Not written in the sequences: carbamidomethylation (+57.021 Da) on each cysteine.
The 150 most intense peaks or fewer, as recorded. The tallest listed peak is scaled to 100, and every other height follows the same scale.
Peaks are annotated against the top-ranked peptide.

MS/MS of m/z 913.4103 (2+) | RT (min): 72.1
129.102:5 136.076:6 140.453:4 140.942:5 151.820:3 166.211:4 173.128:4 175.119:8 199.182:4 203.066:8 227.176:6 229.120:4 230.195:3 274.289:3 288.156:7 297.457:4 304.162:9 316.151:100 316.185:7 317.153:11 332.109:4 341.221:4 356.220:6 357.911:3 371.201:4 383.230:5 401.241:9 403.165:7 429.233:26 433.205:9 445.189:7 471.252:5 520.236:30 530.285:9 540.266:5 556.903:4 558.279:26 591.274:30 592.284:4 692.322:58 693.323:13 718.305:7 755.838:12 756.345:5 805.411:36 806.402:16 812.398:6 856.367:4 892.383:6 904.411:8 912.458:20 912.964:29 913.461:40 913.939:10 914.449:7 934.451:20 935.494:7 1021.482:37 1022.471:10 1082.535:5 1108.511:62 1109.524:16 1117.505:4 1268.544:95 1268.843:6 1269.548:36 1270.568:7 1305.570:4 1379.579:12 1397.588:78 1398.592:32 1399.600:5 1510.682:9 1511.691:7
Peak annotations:
175.119,y1
304.162,y2
433.205,y3
520.236,y4
591.274,y5
692.322,y6
805.411,y7
934.451,y8
1021.482,y9
1108.511,y10
1268.544,y11
1397.588,y12
1510.682,y13
755.838,y13^2+
203.066,b2
316.151,b3
429.233,b4
558.279,b5
718.305,b6
1379.579,y12-H2O
540.266,b5-H2O
288.156,a3
401.241,a4
530.285,a5
904.411,p-H2O^2+
199.182,int. LL-CO
227.176,int. LL
229.120,int. DL
356.220,int. LLE
403.165,int. LEC
317.153,b3 iso1
693.323,y6 iso1
756.345,y13^2+ iso1
1269.548,y11 iso1
1398.592,y12 iso1
1399.600,y12 iso2
1511.691,y13 iso1
Interpretation: SDLLECSSEITASEER
Probability correct: 99%
Formula: C72H120N20O33S | Theoretical neutral mass: 1824.8047 Da | Precursor error: +0.7 ppm | Cleavages seen: 14 of 15 | Residues the ladder does not order: S1-D2

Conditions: Organisms in this study: Caenorhabditis briggsae and Pristionchus pacificus. The sample: material: whole animals (gravid adults); genotype: wild type; treatment: IgG control (rabbit IgG); time: adult; extract: immunoprecipitation. Protein cleavage by trypsin. Note that the data were acquired on Q Exactive Plus with HCD fragmentation.